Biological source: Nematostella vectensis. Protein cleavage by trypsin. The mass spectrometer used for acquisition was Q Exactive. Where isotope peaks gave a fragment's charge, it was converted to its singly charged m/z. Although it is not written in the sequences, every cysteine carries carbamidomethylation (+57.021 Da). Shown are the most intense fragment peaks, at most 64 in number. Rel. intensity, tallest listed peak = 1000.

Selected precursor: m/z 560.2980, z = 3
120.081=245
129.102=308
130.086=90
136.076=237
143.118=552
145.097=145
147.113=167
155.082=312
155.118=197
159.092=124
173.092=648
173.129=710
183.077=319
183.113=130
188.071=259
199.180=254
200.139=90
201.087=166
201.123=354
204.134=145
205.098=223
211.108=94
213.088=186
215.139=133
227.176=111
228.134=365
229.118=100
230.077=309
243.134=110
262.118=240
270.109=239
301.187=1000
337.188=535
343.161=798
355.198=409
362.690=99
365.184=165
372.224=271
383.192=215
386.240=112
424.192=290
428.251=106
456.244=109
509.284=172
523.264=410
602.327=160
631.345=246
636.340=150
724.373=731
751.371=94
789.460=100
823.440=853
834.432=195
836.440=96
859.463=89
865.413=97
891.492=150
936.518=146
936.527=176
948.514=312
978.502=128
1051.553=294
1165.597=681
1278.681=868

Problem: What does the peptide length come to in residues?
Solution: Peptide length = 16 residues.

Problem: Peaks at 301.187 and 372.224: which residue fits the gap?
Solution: The match is alanine (A): gap 71.037, residue mass 71.037.

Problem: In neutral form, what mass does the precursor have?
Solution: 1677.872 Da, calculated as (m/z − 1.00728) × 3.

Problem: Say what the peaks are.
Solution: 147.113: y1 +K; 204.134: y2 +G; 301.187: y3 +P; 372.224: y4 +A; 509.284: y5 +H; 724.373: y7 +SQ; 362.690: y7++; 823.440: y8 +V; 936.527: y9 +I; 1051.553: y10 +D; 1165.597: y11 +N; 1278.681: y12 +L; 201.087: b2 +EA; 129.102: y1-H2O; 130.086: y1-NH3; 355.198: y4-NH3; 183.077: b2-H2O; 270.109: b3-H2O; 383.192: b4-H2O; 173.092: a2; 155.082: int PG; 173.129: int SI-CO; 183.113: int SI-H2O; 199.180: int IL-CO; 200.139: int LN-CO; 201.123: int SI; 227.176: int IL; 228.134: int LN; 229.118: int DI; 230.077: int ND; 343.161: int LND; 424.192: int SQHA; 428.251: int SILN; 456.244: int ILND

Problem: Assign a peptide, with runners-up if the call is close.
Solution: EASILNDIVSQHAPGK (99%)

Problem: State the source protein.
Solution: Heparanase (NEMVEDRAFT_v1g132247, A7SUG9), residues 255 to 270.

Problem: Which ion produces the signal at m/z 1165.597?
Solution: The signal at m/z 1165.597 is annotated y11: the last 11 residues (NDIVSQHAPGK), charge 1+.

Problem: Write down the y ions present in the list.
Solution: y1, y2, y3, y4, y5, y7, y8, y9, y10, y11 and y12.

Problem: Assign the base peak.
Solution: The peak at m/z 301.187 is the ion y3, which here means the last 3 residues (PGK), charge 1+.